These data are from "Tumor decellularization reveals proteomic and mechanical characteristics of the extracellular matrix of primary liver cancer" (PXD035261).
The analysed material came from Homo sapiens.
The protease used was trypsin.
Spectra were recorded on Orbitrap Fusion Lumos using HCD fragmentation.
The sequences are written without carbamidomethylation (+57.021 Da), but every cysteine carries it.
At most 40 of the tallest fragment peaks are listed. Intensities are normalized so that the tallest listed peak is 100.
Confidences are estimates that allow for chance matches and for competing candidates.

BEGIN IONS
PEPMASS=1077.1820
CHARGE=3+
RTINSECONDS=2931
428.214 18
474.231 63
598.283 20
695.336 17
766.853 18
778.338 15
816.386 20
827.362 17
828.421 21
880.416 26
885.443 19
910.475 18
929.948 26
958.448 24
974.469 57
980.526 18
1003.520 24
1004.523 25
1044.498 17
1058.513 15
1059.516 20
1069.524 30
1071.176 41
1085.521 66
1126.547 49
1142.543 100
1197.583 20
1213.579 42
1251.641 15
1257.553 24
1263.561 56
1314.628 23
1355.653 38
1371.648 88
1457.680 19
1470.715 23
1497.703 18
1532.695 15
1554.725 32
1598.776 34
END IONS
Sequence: GPSGPP[Oxidation]GPDGNKGEP[Oxidation]GVVGAVGTAGP[Oxidation]SGPSGLP[Oxidation]GER - 0.35; or other - 0.65
Measured neutral mass: 3228.524 Da
Annotated peaks: 474.23 -> y4, 828.42 -> y8, 885.44 -> y9, 1085.52 -> y11, 1142.54 -> y12, 1213.58 -> y13, 1314.63 -> y14, 1371.65 -> y15, 1470.72 -> y16, 1598.78 -> y18, 778.34 -> b9, 1263.56 -> b14, 1532.70 -> b17, 766.85 -> b17++, 816.39 -> b18++, 880.42 -> b20++, 929.95 -> b21++, 1044.50 -> b24++, 598.28 -> y13-H2O++, 1071.18 -> p-H2O+++, 428.21 -> int(KGEP[Oxidation])